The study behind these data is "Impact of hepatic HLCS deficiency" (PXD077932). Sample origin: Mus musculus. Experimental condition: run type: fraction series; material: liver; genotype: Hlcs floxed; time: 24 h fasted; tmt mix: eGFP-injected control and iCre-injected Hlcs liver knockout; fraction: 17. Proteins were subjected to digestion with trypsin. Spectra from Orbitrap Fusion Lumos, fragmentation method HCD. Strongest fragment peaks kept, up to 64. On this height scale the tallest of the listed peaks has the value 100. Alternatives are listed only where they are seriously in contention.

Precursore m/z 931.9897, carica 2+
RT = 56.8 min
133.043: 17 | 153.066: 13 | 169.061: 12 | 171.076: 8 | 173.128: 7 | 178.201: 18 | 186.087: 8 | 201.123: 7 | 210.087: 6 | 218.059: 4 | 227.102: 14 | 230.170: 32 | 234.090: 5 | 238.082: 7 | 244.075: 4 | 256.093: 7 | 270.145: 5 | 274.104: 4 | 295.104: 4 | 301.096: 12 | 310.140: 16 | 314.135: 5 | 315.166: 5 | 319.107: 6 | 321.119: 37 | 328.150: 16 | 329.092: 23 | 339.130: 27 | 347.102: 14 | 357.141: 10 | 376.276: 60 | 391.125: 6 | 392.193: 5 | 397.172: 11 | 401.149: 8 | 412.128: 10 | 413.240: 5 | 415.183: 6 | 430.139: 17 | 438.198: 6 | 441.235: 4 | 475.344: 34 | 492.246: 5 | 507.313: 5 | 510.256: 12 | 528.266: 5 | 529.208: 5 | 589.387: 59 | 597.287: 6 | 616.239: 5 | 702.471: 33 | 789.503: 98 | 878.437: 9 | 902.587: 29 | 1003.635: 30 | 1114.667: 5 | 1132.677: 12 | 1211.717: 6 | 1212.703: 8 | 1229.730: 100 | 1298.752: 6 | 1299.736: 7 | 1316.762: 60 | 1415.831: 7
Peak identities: {"133.043": "imm. C(cam)", "169.061": "b2-H2O", "173.128": "internal TV-CO", "201.123": "internal TV", "218.059": "internal GC[+57.0215]", "227.102": "internal PE", "230.170": "intact tag", "310.140": "internal PET-H2O", "314.135": "internal SPE", "315.166": "internal SLN", "319.107": "a3", "328.150": "internal PET", "329.092": "b3-H2O", "347.102": "b3", "376.276": "y1", "415.183": "internal SPET", "430.139": "b4-H2O", "441.235": "internal PETI", "475.344": "y2", "528.266": "internal PETIS", "529.208": "b5-H2O", "589.387": "y3", "616.239": "b6-H2O", "702.471": "y4", "789.503": "y5", "902.587": "y6", "1003.635": "y7", "1114.667": "y8-H2O", "1132.677": "y8", "1211.717": "y9-H2O", "1212.703": "y9-NH3", "1229.730": "y9", "1298.752": "y10-H2O", "1299.736": "y10-NH3", "1316.762": "y10", "1415.831": "y11"}
Proposed peptide: EGC[+57.0215]TVSPETISLNVK[+229.1629], probability 0.99
Modifications: carbamidomethylation on C3 and a TMT 6/10/11-plex tag on K15
Elemental formula: C76[13C]4H136N19[15N]O28S
Precursor mass error: -0.5 ppm
Intensity explained: 75%
Backbone bonds with an ion: 12 of 14
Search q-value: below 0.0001
Precursor neutral mass: 1861.965 Da
Order not fixed by the main ion series: E1-C3